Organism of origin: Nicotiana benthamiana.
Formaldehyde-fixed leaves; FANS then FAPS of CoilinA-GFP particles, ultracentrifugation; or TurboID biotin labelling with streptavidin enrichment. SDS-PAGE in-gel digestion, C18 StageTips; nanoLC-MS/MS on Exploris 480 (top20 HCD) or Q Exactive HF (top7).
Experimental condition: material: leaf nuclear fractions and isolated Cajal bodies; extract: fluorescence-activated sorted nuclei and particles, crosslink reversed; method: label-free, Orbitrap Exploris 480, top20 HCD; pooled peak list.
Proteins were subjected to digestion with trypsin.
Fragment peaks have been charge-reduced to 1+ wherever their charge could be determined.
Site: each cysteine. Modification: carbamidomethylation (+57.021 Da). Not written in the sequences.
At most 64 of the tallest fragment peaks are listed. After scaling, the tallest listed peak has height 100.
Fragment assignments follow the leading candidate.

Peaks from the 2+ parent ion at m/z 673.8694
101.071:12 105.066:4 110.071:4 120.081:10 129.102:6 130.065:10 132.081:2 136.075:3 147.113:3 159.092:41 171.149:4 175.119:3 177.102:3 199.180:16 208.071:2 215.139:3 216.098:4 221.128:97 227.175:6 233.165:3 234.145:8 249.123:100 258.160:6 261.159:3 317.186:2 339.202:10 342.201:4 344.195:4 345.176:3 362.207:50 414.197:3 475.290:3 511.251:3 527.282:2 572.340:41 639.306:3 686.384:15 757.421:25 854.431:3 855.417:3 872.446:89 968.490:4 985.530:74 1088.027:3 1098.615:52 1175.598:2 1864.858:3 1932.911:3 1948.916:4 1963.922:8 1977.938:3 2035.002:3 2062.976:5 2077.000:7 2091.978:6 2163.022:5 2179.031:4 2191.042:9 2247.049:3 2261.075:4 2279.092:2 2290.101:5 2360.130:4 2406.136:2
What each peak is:
  101.07 Q immonium
  120.08 F immonium
  129.10 y1-H2O
  147.11 y1
  199.18 internal-LI-CO
  216.10 internal-QS
  221.13 a2
  227.18 internal-LI
  233.17 internal-FL-CO
  234.15 y2
  249.12 b2
  261.16 internal-FL
  339.20 internal-PLQ
  342.20 internal-LID
  344.20 b3-H2O
  345.18 y3-NH3
  362.21 b3
  414.20 internal-IDAN
  475.29 b4
  572.34 y5
  686.38 y6
  757.42 y7
  854.43 b8-H2O
  855.42 b8-NH3
  872.45 b8
  985.53 b9
  1098.62 y10
Sequence: TFLIDANPLQSK
Estimated confidence: 0.99
Modifications: none
Formula: C61H99N15O19
Calculated mass: 1345.7242 Da
Neutral mass: 1345.724 Da